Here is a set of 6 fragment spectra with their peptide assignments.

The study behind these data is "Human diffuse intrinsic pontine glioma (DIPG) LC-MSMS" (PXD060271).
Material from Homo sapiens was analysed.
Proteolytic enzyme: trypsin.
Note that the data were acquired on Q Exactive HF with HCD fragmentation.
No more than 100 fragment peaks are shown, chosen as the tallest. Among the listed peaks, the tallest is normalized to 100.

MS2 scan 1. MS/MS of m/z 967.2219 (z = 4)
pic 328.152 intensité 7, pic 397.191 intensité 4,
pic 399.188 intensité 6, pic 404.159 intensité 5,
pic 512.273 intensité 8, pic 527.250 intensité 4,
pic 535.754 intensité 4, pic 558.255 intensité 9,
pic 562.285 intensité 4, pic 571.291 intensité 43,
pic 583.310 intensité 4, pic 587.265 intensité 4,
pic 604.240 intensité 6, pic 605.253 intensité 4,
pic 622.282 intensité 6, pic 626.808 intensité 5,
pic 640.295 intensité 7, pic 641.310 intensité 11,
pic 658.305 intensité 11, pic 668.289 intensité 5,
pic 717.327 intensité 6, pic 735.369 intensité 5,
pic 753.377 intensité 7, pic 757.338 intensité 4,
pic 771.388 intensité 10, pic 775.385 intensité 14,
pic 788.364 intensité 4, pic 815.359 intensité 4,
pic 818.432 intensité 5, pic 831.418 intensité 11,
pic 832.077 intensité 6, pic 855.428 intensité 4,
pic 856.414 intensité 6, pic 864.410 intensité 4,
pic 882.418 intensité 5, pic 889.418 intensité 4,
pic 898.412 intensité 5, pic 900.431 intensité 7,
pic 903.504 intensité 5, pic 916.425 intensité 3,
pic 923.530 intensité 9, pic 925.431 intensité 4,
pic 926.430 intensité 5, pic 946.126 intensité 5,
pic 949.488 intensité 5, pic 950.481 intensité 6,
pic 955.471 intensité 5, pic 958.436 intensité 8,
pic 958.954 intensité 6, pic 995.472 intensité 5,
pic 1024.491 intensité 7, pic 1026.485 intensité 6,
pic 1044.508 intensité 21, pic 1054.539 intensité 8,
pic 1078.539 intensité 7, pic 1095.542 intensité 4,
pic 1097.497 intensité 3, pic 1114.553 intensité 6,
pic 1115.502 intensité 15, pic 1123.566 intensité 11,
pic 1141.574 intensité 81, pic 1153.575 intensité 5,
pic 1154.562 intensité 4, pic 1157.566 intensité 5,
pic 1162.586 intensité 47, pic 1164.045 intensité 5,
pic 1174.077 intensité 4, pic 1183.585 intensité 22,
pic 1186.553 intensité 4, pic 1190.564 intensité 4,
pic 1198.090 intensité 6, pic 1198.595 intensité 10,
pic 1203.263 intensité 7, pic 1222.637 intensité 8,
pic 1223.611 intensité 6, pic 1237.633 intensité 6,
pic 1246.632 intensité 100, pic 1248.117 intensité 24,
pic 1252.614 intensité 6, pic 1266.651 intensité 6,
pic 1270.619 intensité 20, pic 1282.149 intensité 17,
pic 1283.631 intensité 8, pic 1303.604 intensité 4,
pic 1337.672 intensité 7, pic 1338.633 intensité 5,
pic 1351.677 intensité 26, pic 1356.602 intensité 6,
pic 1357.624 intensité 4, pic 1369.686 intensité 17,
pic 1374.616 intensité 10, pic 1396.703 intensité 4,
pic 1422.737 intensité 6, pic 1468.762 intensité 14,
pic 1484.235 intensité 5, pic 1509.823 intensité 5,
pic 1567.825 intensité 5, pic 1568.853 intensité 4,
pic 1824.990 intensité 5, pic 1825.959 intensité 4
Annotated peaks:
818.432: y7
1044.508: y9 +PE
1141.574: y10 +P
571.291: y10²⁺
1270.619: y11 +E
1369.686: y12 +V
1468.762: y13 +V
1567.825: y14 +V
1824.990: y16 +EK
1078.539: y19²⁺ +SED
1162.586: y21²⁺ +PA
775.385: y21³⁺
1198.090: y22²⁺ +A
1246.632: y23²⁺ +P
831.418: y23³⁺
1282.149: y24²⁺ +A
1396.703: y26²⁺ +TQ
587.265: b6
658.305: b7 +A
771.388: b8 +I
900.431: b9 +E
1303.604: b12 +C[Propionamide]TQ
1374.616: b13 +A
1123.566: y10-H2O
562.285: y10-H2O²⁺
1252.614: y11-H2O
626.808: y11-H2O²⁺
1351.677: y12-H2O
1026.485: y18-NH3²⁺
1153.575: y21-H2O²⁺
1237.633: y23-H2O²⁺
1337.672: y25-NH3²⁺
640.295: b7-H2O
753.377: b8-H2O
882.418: b9-H2O
1356.602: b13-H2O
1190.564: b23-H2O²⁺
328.152: PET internal
399.188: TAPE internal
404.159: C[Propionamide]TQ internal
512.273: PETAI internal
1198.595: y22²⁺ isotope
Putative peptide: STAPETAIEC[Propionamide]TQAPAPASEDEKVVVEPPEGEEKVEK
Posterior probability: 99%

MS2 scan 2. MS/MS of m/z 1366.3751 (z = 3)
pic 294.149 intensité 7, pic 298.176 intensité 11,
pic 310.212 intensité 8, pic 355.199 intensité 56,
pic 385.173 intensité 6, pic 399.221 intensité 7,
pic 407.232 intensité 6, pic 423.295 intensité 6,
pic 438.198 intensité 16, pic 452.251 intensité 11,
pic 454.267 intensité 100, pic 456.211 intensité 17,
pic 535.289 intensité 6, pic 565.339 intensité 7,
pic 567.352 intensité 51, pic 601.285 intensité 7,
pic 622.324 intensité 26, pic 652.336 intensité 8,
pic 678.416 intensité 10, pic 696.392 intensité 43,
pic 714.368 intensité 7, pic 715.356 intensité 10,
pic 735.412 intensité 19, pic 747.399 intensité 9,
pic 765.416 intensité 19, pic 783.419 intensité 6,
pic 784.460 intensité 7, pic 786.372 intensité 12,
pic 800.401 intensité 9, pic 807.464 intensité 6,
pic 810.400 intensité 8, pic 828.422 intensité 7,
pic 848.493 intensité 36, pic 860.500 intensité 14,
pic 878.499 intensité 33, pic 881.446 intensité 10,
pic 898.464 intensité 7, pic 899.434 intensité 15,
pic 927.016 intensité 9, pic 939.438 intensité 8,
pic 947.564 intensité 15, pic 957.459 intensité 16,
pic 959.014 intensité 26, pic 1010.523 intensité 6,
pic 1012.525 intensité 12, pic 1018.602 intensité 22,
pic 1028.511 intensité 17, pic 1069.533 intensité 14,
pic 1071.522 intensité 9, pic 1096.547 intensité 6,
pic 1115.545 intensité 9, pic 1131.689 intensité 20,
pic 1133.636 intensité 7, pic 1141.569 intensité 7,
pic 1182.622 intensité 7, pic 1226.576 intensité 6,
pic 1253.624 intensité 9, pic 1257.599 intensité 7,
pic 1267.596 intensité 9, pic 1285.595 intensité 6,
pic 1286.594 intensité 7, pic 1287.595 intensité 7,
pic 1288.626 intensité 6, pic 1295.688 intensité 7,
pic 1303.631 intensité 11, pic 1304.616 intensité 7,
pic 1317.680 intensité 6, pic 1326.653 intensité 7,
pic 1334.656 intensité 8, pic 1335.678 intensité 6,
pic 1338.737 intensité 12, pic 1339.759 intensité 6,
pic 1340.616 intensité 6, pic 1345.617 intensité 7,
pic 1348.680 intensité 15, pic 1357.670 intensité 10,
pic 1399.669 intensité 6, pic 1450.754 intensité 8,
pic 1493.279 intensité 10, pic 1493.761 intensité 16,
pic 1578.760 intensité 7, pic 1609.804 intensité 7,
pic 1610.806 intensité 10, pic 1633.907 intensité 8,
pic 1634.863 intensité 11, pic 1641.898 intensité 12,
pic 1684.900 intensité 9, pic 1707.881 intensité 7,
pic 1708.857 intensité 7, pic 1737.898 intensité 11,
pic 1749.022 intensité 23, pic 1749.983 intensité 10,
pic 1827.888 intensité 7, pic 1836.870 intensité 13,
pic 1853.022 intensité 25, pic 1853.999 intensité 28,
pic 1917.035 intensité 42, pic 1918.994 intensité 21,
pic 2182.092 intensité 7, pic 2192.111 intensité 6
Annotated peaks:
294.149: y2 +M[Oxidation]K
407.232: y3 +L
535.289: y4 +Q
622.324: y5 +S
735.412: y6 +L
848.493: y7 +L
947.564: y8 +V
1018.602: y9 +A
1131.689: y10 +L
1633.907: y14
1917.035: y17 +PAD
959.014: y17²⁺
2192.111: y20 +SST
385.173: b4
456.211: b5 +A
652.336: b7 +PV
765.416: b8 +I
878.499: b9 +L
1133.636: b12 +PSA
1853.022: y17-CH4SO
927.016: y17-CH4SO²⁺
438.198: b5-H2O
747.399: b8-H2O
860.500: b9-H2O
298.176: LPS internal
310.212: PVI internal
355.199: SAPV internal
423.295: PVIL internal
452.251: PSAPV internal
565.339: PSAPVI internal
Putative peptide: EAPSAPVILPSAEQTTLEASSTPADM[Oxidation]QNILAVLLSQLM[Oxidation]K
Posterior probability: 90%

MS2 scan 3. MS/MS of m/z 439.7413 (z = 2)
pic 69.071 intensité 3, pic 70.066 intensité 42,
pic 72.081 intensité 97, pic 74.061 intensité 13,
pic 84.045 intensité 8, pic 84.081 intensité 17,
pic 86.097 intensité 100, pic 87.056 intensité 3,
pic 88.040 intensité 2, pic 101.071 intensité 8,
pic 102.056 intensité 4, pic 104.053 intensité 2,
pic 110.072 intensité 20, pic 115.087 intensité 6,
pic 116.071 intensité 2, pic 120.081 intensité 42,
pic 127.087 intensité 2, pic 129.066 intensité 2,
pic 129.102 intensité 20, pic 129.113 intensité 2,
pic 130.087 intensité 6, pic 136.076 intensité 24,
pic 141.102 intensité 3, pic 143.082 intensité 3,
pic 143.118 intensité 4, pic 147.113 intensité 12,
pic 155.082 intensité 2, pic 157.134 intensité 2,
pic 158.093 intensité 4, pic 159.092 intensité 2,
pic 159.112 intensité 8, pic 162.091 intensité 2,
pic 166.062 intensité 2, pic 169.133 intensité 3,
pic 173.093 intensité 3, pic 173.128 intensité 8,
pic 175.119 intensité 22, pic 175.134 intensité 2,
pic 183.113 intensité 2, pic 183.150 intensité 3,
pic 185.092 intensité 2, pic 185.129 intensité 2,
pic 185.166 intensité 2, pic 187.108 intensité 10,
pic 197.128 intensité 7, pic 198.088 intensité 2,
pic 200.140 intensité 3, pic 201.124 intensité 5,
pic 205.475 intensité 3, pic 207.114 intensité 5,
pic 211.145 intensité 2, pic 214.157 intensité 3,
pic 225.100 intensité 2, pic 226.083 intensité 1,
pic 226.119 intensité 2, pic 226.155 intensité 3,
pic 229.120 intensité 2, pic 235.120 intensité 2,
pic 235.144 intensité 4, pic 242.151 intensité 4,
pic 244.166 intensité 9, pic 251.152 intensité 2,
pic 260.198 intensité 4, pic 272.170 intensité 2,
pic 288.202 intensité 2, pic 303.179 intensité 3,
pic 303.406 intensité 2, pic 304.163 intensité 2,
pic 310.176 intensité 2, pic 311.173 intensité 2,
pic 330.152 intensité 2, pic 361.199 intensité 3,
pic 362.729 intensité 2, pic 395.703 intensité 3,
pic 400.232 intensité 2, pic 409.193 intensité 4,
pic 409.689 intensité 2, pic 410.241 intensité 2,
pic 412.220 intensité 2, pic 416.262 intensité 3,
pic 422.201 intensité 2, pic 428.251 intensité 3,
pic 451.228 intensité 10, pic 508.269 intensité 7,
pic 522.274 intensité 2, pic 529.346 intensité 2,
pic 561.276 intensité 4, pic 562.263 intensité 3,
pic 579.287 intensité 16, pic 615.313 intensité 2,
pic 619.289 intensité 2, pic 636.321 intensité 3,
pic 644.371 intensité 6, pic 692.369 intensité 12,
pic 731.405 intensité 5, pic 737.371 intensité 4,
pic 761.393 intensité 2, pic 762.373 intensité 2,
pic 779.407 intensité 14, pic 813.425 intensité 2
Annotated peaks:
175.119: y1 +R
304.163: y2 +E
451.228: y3 +F
579.287: y4 +Q
692.369: y5 +I
779.407: y6 +S
187.108: b2 +VS
428.251: b4 +IQ
158.093: y1-NH3
561.276: y4-H2O
562.263: y4-NH3
761.393: y6-H2O
762.373: y6-NH3
410.241: b4-H2O
159.112: a2
173.128: SI-CO internal
183.113: SI-H2O internal
201.124: SI internal
214.157: IQ-CO internal
242.151: IQ internal
72.081: immonium V
84.045: immonium E-H2O
86.097: immonium L/I
101.071: immonium Q
102.056: immonium E
120.081: immonium F
129.113: immonium R
Putative peptide: VSIQFER
Posterior probability: 99%

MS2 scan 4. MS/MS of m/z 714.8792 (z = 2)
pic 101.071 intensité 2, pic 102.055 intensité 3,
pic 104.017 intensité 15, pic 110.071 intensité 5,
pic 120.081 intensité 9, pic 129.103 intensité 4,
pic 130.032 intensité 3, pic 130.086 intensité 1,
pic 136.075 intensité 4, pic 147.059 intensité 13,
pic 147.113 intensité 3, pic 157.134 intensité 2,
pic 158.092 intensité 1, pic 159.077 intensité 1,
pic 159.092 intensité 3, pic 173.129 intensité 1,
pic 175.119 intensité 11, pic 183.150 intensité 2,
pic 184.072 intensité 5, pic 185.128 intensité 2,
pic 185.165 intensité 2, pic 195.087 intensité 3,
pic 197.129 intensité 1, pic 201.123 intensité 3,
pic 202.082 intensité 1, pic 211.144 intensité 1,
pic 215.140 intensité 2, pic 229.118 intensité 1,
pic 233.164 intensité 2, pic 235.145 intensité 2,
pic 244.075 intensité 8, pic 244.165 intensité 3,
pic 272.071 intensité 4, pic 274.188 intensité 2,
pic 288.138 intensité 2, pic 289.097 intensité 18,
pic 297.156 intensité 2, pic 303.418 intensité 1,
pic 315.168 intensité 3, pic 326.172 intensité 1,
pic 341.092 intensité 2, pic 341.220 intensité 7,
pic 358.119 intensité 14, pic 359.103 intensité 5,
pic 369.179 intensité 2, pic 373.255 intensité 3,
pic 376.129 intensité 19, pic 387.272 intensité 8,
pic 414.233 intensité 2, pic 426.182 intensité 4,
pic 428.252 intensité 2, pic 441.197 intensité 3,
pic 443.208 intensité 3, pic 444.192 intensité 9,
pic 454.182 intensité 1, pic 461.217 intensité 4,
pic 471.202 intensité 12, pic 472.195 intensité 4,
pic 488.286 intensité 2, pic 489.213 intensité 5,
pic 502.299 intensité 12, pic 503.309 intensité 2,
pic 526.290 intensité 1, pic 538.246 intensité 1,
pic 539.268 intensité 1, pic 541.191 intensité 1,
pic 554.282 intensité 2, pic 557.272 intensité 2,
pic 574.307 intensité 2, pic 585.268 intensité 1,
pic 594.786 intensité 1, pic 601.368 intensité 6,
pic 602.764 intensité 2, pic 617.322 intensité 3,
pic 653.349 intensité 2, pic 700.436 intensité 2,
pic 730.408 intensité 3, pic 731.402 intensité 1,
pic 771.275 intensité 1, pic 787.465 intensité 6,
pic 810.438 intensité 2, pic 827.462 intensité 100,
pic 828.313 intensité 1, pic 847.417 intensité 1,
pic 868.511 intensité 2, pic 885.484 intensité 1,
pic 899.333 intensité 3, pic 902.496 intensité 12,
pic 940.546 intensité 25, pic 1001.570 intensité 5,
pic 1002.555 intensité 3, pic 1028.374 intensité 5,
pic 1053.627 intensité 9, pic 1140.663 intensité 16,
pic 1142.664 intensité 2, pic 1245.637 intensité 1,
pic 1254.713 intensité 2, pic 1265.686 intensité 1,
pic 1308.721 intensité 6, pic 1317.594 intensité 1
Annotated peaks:
175.119: y1 +R
274.188: y2 +V
387.272: y3 +I
502.299: y4 +D
617.322: y5 +D
730.408: y6 +L
827.462: y7 +P
414.233: y7²⁺
940.546: y8 +L
1053.627: y9 +L
1140.663: y10 +S
1254.713: y11 +N
289.097: b2 +C[Propionamide]N
376.129: b3 +S
489.213: b4 +L
158.092: y1-NH3
810.438: y7-NH3
272.071: b2-NH3
358.119: b3-H2O
359.103: b3-NH3
471.202: b4-H2O
585.268: b5-NH3
147.059: a1
461.217: a4
173.129: SL-CO internal
183.150: LP-CO internal
184.072: NS-H2O internal
201.123: SL internal
202.082: NS internal
211.144: LP internal
229.118: LD internal
297.156: NSL-H2O internal
315.168: NSL internal
326.172: PLD internal
428.252: NSLL internal
441.197: PLDD internal
554.282: PLDDI internal
653.349: PLDDIV internal
Putative peptide: C[Propionamide]NSLLPLDDIVR
Posterior probability: 99%

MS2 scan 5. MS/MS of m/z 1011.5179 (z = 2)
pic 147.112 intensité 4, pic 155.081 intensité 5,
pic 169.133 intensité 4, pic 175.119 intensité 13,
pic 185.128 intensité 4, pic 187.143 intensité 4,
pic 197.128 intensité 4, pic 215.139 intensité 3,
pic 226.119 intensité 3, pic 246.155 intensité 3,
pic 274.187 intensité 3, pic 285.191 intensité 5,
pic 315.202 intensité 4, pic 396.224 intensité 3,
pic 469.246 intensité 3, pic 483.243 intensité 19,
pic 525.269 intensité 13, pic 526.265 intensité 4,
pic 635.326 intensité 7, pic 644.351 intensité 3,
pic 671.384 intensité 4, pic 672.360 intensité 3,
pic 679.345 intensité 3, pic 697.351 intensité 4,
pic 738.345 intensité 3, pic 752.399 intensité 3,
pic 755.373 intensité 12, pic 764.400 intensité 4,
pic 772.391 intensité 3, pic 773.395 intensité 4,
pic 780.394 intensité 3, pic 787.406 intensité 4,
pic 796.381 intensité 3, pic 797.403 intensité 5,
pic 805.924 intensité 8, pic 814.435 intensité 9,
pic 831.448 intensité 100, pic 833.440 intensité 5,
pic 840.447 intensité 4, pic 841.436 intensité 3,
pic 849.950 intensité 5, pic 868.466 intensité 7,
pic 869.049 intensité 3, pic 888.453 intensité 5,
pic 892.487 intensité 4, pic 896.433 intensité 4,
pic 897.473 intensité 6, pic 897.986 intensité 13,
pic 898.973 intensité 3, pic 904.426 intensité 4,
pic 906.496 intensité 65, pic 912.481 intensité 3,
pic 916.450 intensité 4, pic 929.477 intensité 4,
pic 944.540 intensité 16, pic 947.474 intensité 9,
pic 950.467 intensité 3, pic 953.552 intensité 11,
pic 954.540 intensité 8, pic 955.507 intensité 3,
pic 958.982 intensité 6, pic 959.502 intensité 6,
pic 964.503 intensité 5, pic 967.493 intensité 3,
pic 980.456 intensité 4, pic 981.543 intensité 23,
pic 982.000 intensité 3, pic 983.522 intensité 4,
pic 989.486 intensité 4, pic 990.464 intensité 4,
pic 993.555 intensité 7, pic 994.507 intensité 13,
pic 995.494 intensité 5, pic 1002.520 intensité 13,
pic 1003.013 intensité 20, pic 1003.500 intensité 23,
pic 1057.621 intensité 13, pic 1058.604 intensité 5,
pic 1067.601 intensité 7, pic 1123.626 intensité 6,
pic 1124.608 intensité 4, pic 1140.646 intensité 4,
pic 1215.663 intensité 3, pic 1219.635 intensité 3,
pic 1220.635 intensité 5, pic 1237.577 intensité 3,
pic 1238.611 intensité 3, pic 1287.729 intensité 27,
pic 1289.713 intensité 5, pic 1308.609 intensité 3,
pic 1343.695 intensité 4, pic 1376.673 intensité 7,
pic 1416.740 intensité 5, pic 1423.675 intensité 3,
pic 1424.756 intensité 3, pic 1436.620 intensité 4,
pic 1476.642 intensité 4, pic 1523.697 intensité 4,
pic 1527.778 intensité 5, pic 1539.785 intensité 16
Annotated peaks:
175.119: y1 +R
483.243: y4 +HNG
1376.673: y11
1424.756: b11
1539.785: b12 +D
Putative peptide: RFQTIPLYYIEDHNGR
Posterior probability: 85%
Other contenders: anything else (prob. 15%)

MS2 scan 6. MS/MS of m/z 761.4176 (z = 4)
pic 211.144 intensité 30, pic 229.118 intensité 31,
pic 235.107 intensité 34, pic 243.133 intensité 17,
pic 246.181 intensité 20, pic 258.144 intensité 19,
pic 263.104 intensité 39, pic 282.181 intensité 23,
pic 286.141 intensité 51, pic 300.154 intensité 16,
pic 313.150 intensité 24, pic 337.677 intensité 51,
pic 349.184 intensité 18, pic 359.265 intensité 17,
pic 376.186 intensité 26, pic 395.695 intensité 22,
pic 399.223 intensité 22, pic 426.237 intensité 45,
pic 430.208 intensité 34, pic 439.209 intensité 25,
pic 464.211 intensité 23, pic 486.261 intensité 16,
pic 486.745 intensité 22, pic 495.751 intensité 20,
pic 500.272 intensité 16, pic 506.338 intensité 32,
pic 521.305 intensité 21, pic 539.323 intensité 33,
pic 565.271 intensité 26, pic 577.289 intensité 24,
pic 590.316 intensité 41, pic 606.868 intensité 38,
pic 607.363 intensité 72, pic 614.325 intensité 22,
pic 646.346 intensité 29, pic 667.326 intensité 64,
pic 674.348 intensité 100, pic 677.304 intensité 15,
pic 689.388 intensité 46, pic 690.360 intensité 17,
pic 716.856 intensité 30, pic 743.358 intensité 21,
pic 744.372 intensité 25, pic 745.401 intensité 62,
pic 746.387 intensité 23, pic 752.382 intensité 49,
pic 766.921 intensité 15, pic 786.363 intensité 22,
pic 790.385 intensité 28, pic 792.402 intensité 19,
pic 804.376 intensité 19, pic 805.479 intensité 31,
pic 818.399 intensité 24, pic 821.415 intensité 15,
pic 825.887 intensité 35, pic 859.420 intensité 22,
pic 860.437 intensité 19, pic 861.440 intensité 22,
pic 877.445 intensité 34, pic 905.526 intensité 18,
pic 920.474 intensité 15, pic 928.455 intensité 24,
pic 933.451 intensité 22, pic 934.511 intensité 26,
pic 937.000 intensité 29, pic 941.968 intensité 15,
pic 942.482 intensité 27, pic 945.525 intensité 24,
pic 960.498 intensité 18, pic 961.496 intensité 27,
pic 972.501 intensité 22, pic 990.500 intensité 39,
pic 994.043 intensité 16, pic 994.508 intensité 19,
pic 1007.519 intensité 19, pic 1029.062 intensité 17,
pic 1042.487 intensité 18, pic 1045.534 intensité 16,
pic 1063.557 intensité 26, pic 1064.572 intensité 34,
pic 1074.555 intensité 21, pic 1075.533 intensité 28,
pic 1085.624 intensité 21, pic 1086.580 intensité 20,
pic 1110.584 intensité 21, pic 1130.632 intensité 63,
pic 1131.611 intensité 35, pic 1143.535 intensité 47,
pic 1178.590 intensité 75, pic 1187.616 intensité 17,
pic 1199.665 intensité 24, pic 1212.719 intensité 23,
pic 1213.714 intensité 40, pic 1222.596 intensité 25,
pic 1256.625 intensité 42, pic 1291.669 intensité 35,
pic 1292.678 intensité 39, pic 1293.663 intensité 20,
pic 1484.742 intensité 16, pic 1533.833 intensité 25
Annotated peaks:
349.184: y3 +SSR
464.211: y4 +D
577.289: y5 +L
674.348: y6 +P
337.677: y6²⁺
1086.580: y10
1199.665: y11 +L
766.921: y14²⁺ +PHV
945.525: y17²⁺ +PLF
934.511: y26³⁺
313.150: b4
426.237: b5 +L
539.323: b6 +L
937.000: y17-NH3²⁺
521.305: b6-H2O
Putative peptide: GSPALLPSTPTMPLFPHVLDLLAPLDSSR
Posterior probability: 90%